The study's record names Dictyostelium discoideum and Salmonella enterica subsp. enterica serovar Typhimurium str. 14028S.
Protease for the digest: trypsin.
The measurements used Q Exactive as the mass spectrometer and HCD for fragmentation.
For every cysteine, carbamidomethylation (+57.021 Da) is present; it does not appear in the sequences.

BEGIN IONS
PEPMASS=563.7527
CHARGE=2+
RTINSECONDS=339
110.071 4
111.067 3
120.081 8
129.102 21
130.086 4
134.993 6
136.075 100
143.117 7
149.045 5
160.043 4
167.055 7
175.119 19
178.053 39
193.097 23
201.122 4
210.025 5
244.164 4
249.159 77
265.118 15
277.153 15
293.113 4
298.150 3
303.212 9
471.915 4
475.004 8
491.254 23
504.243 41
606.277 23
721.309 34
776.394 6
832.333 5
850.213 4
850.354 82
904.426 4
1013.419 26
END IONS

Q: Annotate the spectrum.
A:
175.119  y1
491.254  y4
606.277  y5
721.309  y6
850.354  y7
1013.419  y8
277.153  b2
832.333  y7-18
249.159  a2
265.118  internal YE-28
293.113  internal YE
136.075  Imm-Y

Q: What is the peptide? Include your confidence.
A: LYEDDTTNR, 0.99

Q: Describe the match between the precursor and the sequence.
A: Computed m/z 563.7542, giving -2.6 ppm error.